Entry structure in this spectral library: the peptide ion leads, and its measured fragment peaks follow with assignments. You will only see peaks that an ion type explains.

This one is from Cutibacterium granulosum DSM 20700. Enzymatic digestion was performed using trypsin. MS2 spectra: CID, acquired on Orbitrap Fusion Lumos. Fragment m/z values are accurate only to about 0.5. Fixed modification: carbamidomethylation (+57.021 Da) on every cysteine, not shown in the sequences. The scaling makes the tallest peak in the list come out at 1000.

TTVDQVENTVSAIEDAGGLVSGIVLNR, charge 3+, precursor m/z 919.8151
(272.14 46) y2-NH3+ | (289.18 134) y2+ | (402.25 321) y3+
(403.27 78) y3+ 13C | (501.34 503) y4+ | (502.29 90) y4+ 13C
(614.43 254) y5+ | (615.33 54) y5+ 13C | (626.34 58) b6-H2O+
(644.38 74) b6+ | (671.51 1000) y6+ | (672.42 303) y6+ 13C
(741.46 70) y7-NH3+ | (755.49 54) b7-H2O+ | (758.51 765) y7+
(759.51 315) y7+ 13C | (773.43 78) b7+ | (836.20 49) y17++
(837.37 101) b16++ | (840.49 49) y8-NH3+ | (857.57 441) y8+
(858.52 137) y8+ 13C | (894.65 116) b18++ | (951.29 194) b19++
(970.68 79) y9+ | (988.44 50) b9+ | (1000.75 348) b20++
(1027.68 128) y10+ | (1028.50 75) y10+ 13C | (1035.19 81) b21-H2O++
(1044.34 202) b21++ | (1057.65 68) y21++ | (1063.70 71) b22-H2O++
(1069.58 106) b10-H2O+ | (1070.61 90) b10-H2O+ 13C | (1084.79 98) y11+
(1085.69 83) y11+ 13C | (1087.65 206) b10+ | (1088.58 115) b10+ 13C
(1129.48 145) b23++ | (1174.65 50) b11+ | (1179.02 164) b24++
(1227.59 55) b12-H2O+ | (1245.64 127) b12+ | (1340.74 59) b13-H2O+
(1358.87 224) b13+ | (1359.82 78) b13+ 13C
Certainty: almost certain

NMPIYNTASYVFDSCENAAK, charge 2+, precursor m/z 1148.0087
(692.36 104) y6+ | (779.42 340) y7+ | (894.41 229) y8+
(895.43 83) y8+ 13C | (905.37 75) b8+ | (992.49 77) b9+
(1025.92 1000) y18++ | (1041.51 523) y9+ | (1042.45 320) y9+ 13C
(1140.59 251) y10+ | (1237.61 86) b11-NH3+ | (1254.69 94) b11+
(1255.62 75) b11+ 13C | (1303.63 179) y11+ | (1304.67 134) y11+ 13C
(1390.72 264) y12+ | (1391.68 213) y12+ 13C | (1461.70 171) y13+
(1462.74 79) y13+ 13C | (1562.73 155) y14+ | (1563.86 86) y14+ 13C
(1676.88 103) y15+ | (1839.90 155) y16+ | (1840.88 130) y16+ 13C
Certainty: almost certain

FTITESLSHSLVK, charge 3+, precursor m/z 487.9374
(221.11 242) a2+ | (231.07 45) b2-H2O+ | (249.09 254) b2+
(344.18 95) b3-H2O+ | (435.93 47) y8++ | (482.03 177) p-H2O+++
(551.01 222) y10++ | (607.50 1000) y11++ | (658.07 238) y12++
Certainty: almost certain

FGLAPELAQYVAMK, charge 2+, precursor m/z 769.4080
(278.18 17) y2+ | (318.20 128) b3+ | (349.19 68) y3+
(361.27 94) a4+ | (389.24 234) b4+ | (390.24 35) b4+ 13C
(575.45 118) y10++ | (611.06 120) y11++ | (615.38 25) b6+
(710.34 25) b7-H2O+ | (728.38 57) b7+ | (729.49 28) b7+ 13C
(739.43 64) y6+ | (740.30 15) y6+ 13C | (799.46 43) b8+
(810.46 94) y7+ | (811.42 23) y7+ 13C | (923.63 43) y8+
(1090.68 28) b10+ | (1149.69 1000) y10+ | (1150.63 355) y10+ 13C
(1189.68 78) b11+ | (1220.69 95) y11+ | (1221.64 34) y11+ 13C
(1391.76 16) b13+
Certainty: almost certain